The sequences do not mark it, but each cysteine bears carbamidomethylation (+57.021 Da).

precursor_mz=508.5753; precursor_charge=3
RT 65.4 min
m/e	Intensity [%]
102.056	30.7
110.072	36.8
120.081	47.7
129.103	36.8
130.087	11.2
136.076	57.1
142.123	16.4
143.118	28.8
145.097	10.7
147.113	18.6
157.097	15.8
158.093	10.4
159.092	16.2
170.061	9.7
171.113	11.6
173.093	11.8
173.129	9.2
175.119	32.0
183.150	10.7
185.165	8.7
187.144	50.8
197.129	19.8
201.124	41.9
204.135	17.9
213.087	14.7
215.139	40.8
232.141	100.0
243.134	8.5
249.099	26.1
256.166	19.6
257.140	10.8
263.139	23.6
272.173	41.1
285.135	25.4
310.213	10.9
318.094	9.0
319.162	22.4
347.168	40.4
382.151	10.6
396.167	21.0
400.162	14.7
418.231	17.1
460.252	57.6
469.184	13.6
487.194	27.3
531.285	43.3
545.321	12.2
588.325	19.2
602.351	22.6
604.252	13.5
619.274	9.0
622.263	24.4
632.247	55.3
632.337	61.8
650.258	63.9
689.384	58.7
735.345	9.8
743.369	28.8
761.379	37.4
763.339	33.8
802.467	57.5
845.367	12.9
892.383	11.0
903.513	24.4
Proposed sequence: HFDSYIETALDGR
P(correct): 0.99
PTMs: none
Molecular formula: C67H98N18O23
Calculated monoisotopic mass: 1522.7052 Da
Cleavages seen: 11 of 12
Protein: UDP-glucuronosyltransferase 3A1 (UGT3A1, Q6NUS8)
Protein's organism: Homo sapiens
Residues the ladder does not order: H1-F2
Ions assigned: 102.056 -> immonium E; 110.072 -> immonium H; 120.081 -> immonium F; 136.076 -> immonium Y; 145.097 -> int. TA-CO; 158.093 -> y1-NH3; 173.093 -> int. TA; 175.119 -> y1; 215.139 -> int. IE-CO; 232.141 -> y2; 243.134 -> int. IE; 257.140 -> a2; 285.135 -> b2; 347.168 -> y3; 382.151 -> b3-H2O; 400.162 -> b3; 460.252 -> y4; 469.184 -> b4-H2O; 487.194 -> b4; 531.285 -> y5; 622.263 -> a5; 632.247 -> b5-H2O; 632.337 -> y6; 650.258 -> b5; 735.345 -> a6; 743.369 -> y7-H2O; 761.379 -> y7; 763.339 -> b6; 892.383 -> b7

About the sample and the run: In terms of species, the sample is from Homo sapiens. Conditions of this sample: material: kidney tissue; method: LC-MS/MS, Q Exactive HF. enzyme=trypsin. The spectra were recorded with HCD fragmentation.